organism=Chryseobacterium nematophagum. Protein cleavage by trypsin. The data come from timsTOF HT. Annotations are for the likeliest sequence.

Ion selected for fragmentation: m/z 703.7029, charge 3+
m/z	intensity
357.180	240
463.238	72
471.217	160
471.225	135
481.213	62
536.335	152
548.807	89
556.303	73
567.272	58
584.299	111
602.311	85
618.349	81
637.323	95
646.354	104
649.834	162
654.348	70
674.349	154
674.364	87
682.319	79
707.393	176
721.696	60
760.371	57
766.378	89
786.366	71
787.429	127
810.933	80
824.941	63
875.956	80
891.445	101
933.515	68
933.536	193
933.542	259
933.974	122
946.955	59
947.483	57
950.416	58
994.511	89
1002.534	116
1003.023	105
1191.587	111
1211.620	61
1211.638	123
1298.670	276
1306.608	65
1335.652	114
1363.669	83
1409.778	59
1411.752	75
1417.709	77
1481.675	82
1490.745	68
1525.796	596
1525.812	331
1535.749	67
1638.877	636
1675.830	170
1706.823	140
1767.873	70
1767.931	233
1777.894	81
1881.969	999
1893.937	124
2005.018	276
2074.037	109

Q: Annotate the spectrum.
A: 933.54 [y8]; 548.81 [y9^2+ +Y]; 1211.64 [y10 +D]; 1298.67 [y11 +S]; 649.83 [y11^2+]; 1411.75 [y12 +I]; 1525.80 [y13 +N]; 1638.88 [y14 +I]; 1767.93 [y15 +E]; 1881.97 [y16 +N]; 471.22 [b4]; 584.30 [b5 +I]; 810.93 [y14-18^2+]; 875.96 [y15-17^2+]; 567.27 [b5-17]; 357.18 [int. INE]; 471.23 [int. NEIN]; 674.35 [int. PKGN(deam)YI]

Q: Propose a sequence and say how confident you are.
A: NINEINISDYPKGN(deam)YILK, 90%